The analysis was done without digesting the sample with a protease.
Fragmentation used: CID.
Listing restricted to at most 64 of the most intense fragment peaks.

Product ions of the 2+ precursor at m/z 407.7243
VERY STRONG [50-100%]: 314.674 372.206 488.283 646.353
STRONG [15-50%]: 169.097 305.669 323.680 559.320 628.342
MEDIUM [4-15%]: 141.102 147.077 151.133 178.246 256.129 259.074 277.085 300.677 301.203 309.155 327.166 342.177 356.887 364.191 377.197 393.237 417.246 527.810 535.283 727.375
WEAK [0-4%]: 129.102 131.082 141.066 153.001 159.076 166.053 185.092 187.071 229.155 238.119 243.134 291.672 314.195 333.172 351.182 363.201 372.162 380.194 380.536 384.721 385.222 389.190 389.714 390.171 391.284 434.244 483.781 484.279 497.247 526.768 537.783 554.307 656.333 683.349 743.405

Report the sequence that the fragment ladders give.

With a charge of 2+, the precursor at m/z 407.7243 amounts to 813.434 Da as a neutral molecule.

Reading the y ions from the C-terminus, with water plus a proton (19.018) as the start:
y(n) 417.246: +398.228 = residues not identified by this step
y(n) 488.283: +71.037 = A
y(n) 559.320: +71.037 = A
y(n) 646.353: +87.033 = S
y(n) 743.405: +97.052 = P
What is left from the last y ion to MH+: 71.04 = A

b series | from N-terminus | start H+ (1.007):
b2 169.097: +168.090 = a gap, perhaps A + P
b3 256.129: +87.032 = S
b4 327.166: +71.037 = A
b6 554.307: +227.141 = a gap, perhaps A + R, or L/I + N, or Q + V
b7 683.349: +129.042 = E
Interval from the last b ion to the full peptide (MH+ less H2O): 113.08 = L/I

From b 554.307, y 417.246 and the neutral mass: 156.10 = R

matched_peptide = APSAAREL; calculated_mass = 813.434 Da. The masses do not tell L from I, so that choice is not read from the ladders.

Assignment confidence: 99%
Labelled peaks: [(372.206, "y7 2+"), (646.353, "y6"), (314.674, "y6-H2O 2+"), (488.283, "y4"), (169.097, "b2"), (628.342, "y6-H2O"), (323.680, "y6 2+"), (559.320, "y5"), (141.102, "a2"), (327.166, "b4"), (417.246, "y3"), (256.129, "b3"), (342.177, "b7 2+"), (309.155, "b4-H2O"), (159.076, "internal-SA"), (683.349, "b7"), (243.134, "y2-H2O"), (131.082, "internal-SA-CO"), (743.405, "y7"), (238.119, "b3-H2O"), (363.201, "y7-H2O 2+"), (554.307, "b6"), (380.194, "b5-H2O"), (141.066, "internal-SA-H2O"), (185.092, "internal-PS"), (333.172, "b7-H2O 2+")]